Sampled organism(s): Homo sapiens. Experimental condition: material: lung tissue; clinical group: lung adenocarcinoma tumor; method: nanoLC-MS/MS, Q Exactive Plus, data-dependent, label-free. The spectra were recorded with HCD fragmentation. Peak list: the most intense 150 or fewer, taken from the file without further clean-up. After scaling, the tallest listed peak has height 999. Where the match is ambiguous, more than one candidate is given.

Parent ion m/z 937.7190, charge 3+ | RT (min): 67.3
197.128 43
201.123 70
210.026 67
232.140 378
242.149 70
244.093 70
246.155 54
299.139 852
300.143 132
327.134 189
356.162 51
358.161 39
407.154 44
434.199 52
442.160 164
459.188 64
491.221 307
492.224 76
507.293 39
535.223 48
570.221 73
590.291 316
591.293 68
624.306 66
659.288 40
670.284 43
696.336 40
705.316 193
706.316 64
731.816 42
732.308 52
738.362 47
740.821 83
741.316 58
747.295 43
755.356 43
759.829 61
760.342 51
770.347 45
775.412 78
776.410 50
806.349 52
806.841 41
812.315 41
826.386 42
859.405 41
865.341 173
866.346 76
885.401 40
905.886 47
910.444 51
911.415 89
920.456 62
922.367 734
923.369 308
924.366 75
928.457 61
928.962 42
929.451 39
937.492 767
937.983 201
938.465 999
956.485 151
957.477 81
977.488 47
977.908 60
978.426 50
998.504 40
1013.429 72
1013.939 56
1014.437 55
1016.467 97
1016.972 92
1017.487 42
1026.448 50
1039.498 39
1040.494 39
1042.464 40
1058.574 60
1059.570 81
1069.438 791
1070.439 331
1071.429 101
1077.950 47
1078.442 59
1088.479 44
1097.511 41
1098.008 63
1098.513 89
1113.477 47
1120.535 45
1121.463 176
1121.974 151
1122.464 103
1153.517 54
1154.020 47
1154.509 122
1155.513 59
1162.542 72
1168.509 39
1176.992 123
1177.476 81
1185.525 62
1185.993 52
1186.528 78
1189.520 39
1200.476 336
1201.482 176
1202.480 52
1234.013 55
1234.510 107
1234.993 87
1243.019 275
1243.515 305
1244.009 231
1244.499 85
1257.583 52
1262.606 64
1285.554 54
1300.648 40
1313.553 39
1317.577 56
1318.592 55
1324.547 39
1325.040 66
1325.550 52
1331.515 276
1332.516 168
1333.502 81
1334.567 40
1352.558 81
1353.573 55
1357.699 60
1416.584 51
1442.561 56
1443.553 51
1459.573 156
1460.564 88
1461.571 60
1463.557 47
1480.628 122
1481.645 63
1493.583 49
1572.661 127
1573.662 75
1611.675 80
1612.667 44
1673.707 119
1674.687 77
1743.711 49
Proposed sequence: YYN[+0.9840]QSEAGSHTLQMMFGC[+57.0215]DVGSDGR
How sure: very likely
Lower-ranked matches: YYNQ[+0.9840]SEAGSHTLQMMFGC[+57.0215]DVGSDGR [long shot]
The fragments leave the site open.
Elemental formula: C116H171N33O43S3
Matched intensity: 57%
Bonds covered: 21 of 24
Order not shown by the fragments: G8-S9, S22-D23, G24-R25
Ions assigned for the first candidate: {"232.140": "y2", "242.149": "internal LQ", "244.093": "internal N[+0.9840]Q", "299.139": "a2", "300.143": "a2 M+1", "327.134": "b2", "407.154": "internal YN[+0.9840]Q", "434.199": "y4", "442.160": "b3", "491.221": "y5", "492.224": "y5 M+1", "535.223": "y10++", "570.221": "b4", "590.291": "y6", "591.293": "y6 M+1", "705.316": "y7", "706.316": "y7 M+1", "731.816": "b13-H2O++", "732.308": "b13-NH3++", "740.821": "b13++", "806.349": "b14++", "865.341": "y8", "866.346": "y8 M+1", "905.886": "y16++", "922.367": "y9", "923.369": "y9 M+1", "924.366": "y9 M+2", "977.908": "y18++", "1013.429": "y19++", "1013.939": "y19++ M+1", "1014.437": "y19++ M+2", "1069.438": "y10", "1070.439": "y10 M+1", "1077.950": "y20++", "1121.463": "y21++", "1121.974": "y21++ M+1", "1176.992": "y22-NH3++", "1200.476": "y11", "1201.482": "y11 M+1", "1202.480": "y11 M+2", "1234.013": "y23-H2O++", "1234.510": "y23-NH3++", "1243.019": "y23++", "1243.515": "y23++ M+1", "1244.009": "y23++ M+2", "1324.547": "y24++", "1325.040": "y24++ M+1", "1325.550": "y24++ M+2", "1331.515": "y12", "1332.516": "y12 M+1", "1334.567": "b12-H2O", "1442.561": "y13-NH3", "1443.553": "y13-NH3 M+1", "1459.573": "y13", "1480.628": "b13", "1572.661": "y14", "1573.662": "y14 M+1", "1611.675": "b14", "1612.667": "b14 M+1", "1673.707": "y15"}